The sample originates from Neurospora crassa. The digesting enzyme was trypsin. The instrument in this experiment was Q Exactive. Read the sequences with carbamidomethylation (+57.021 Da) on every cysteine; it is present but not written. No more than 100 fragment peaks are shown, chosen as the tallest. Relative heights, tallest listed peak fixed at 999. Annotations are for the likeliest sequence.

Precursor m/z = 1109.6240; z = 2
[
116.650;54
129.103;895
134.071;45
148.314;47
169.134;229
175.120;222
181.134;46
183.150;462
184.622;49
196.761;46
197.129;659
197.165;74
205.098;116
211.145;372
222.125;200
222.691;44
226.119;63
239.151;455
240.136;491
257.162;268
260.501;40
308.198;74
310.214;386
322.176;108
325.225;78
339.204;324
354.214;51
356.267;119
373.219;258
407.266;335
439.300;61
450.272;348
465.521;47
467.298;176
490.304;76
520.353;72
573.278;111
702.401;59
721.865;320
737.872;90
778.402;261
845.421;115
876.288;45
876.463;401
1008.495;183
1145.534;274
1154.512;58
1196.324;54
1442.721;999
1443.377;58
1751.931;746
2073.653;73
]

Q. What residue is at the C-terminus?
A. Arginine [R].

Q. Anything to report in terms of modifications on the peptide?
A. The answer is no.

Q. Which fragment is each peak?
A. int. PV-CO = 169.134 | y1 = 175.120 | int. PI-CO = 183.150 | int. PV = 197.129 | int. PI = 211.145 | int. QP = 226.119 | b2-H2O = 239.151 | b2-NH3 = 240.136 | b2 = 257.162 | int. PIP = 308.198 | int. IPV = 310.214 | int. QPI = 339.204 | b3 = 354.214 | y3 = 373.219 | int. PIPV = 407.266 | a4 = 439.300 | b4-NH3 = 450.272 | b4 = 467.298 | int. PIPVL = 520.353 | y10^2+ = 573.278 | y13^2+ = 721.865 | y14^2+ = 778.402 | y8 = 845.421 | y16^2+ = 876.463 | y9 = 1008.495 | y10 = 1145.534 | y13 = 1442.721 | y16 = 1751.931

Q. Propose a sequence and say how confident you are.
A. KQPIPVLPTVHYNMGGIPTR (90%)

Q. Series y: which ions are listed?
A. y1, y3, y8, y9, y10, y13, y14 and y16.

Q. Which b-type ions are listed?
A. b2, b3 and b4.